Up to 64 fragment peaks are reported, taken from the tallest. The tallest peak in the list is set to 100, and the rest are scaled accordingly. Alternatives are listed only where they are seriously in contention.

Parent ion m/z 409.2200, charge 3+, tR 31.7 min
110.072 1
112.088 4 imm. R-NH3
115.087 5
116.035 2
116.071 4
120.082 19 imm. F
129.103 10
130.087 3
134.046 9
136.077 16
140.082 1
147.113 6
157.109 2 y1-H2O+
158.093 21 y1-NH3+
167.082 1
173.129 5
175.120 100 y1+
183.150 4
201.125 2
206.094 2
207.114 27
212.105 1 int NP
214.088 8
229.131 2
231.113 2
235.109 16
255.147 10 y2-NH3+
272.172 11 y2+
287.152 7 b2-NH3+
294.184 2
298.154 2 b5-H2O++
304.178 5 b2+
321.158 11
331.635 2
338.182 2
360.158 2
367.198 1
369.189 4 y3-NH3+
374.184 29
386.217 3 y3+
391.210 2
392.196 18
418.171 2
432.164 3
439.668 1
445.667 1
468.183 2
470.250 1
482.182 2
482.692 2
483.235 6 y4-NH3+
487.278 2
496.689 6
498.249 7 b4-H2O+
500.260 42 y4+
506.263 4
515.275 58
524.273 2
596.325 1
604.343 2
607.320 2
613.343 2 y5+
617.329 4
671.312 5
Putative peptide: FRPN(+0.98)PLNNPR
Estimated confidence: possible
Also possible: FRPNPLNNPR at M+1 - possible
The 1 Da shift has two readings: isotope or deamidation.
Protein's organism: Homo sapiens | Observed mass: 1224.638 Da

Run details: Species sampled: Homo sapiens. Peptides were generated by digestion with trypsin. MS2 fragmentation method: HCD.